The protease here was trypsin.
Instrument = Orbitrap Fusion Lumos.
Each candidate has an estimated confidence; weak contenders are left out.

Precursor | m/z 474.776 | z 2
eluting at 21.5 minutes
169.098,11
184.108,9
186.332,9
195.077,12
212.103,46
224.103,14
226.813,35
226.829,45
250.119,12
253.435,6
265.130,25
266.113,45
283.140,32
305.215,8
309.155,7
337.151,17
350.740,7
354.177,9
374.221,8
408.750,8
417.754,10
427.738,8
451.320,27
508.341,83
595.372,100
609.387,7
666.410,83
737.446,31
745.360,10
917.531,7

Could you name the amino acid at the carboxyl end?
K = lysine.

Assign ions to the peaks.
595.372: y3 | 508.341: y2 | 666.410: y4 | 212.103: b2 | 266.113: b3-17 | 283.140: b3 | 737.446: y5 | 451.320: y1 | 265.130: b3-18 | 337.151: b4-17 | 195.077: b2-17 | 169.098: int PA | 417.754: y6^2+ | 354.177: b4 | 184.108: a2 | 305.215: whole tag | 408.750: y6-18^2+

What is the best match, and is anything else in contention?
NPAASGK(tmtpro)
Estimated confidence: almost certain, 99%

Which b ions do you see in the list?
b2, b3 and b4.

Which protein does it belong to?
ATP synthase subunit c (H, Q6MRR2), residues 72 to 78.

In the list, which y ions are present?
y1, y2, y3, y4, y5 and y6.

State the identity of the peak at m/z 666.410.
At m/z 666.410: y4, corresponding to the last 4 residues (ASGK), charge 1+.